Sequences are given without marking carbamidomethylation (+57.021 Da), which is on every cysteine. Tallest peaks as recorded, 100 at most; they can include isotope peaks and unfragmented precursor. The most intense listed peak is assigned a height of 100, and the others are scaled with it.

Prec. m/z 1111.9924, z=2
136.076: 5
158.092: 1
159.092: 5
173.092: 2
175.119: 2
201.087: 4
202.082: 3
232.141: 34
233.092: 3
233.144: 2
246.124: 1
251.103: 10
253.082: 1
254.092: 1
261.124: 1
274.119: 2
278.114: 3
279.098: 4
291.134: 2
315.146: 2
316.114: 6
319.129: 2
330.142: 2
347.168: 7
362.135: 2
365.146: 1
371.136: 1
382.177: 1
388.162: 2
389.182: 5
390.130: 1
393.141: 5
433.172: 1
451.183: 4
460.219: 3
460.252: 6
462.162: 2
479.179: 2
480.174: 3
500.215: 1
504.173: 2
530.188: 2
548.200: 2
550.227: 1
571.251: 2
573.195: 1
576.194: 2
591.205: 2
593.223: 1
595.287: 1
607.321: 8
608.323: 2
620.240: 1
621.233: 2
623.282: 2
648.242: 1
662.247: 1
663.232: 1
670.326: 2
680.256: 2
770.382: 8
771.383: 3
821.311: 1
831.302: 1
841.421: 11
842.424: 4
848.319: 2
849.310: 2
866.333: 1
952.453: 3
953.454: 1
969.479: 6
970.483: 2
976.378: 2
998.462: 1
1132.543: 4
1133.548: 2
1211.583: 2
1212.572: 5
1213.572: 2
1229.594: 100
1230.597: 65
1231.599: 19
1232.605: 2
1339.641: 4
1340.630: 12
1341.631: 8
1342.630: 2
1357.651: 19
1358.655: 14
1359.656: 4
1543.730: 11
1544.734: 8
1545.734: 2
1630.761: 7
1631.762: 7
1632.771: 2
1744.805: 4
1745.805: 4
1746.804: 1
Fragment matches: 136.076 immonium Y, 158.092 y1-NH3, 159.092 immonium W, 173.092 a2, 175.119 y1, 201.087 b2, 202.082 internal-NS, 232.141 y2, 233.144 y2 13C, 246.124 internal-SW-CO, 251.103 internal-DY-CO, 261.124 internal-PY, 274.119 internal-SW, 278.114 internal-YN, 279.098 internal-DY, 315.146 internal-WQ, 316.114 b3, 330.142 y3-NH3, 347.168 y3, 365.146 internal-YNS, 382.177 internal-AYF, 388.162 internal-NSW, 389.182 internal-QPY, 393.141 internal-DYN, 451.183 a4, 460.219 internal-PYQA, 460.252 y4, 479.179 b4, 480.174 internal-DYNS, 576.194 b5-NH3, 593.223 b5, 607.321 y5, 608.323 y5 13C, 623.282 internal-PYQAY, 662.247 b6-H2O, 663.232 b6-NH3, 670.326 y11-H2O^2, 680.256 b6, 770.382 y6, 771.383 y6 13C, 841.421 y7, 842.424 y7 13C, 848.319 b7-H2O, 849.310 b7-NH3, 866.333 b7, 952.453 y8-NH3, 953.454 y8-NH3 13C, 969.479 y8, 970.483 y8 13C, 976.378 b8-H2O, 1132.543 y9, 1133.548 y9 13C, 1211.583 y10-H2O, 1212.572 y10-NH3, 1213.572 y10-NH3 13C, 1229.594 y10, 1230.597 y10 13C, 1231.599 y10 13C2, 1232.605 y10 13C3, 1339.641 y11-H2O, 1340.630 y11-NH3, 1341.631 y11-NH3 13C, 1342.630 y11-NH3 13C2, 1357.651 y11, 1358.655 y11 13C, 1359.656 y11 13C2, 1543.730 y12, 1544.734 y12 13C, 1545.734 y12 13C2, 1630.761 y13, 1631.762 y13 13C, 1632.771 y13 13C2, 1744.805 y14, 1745.805 y14 13C, 1746.804 y14 13C2
ID: AEDYNSWQPYQAYFLDGR
Confidence: 0.99
Modifications: none
Calculated mass: 2221.9705 Da
Mass error: -0.1 ppm
Share of listed intensity explained: 93%
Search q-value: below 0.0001
Neutral mass: 2221.970 Da

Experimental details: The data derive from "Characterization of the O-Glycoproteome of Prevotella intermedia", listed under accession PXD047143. Source organism: Prevotella intermedia ATCC 25611 = DSM 20706. Sample conditions: strain: ATCC 25611. Protein digestion was performed with trypsin. The experiment used Orbitrap Fusion Lumos as its mass spectrometer.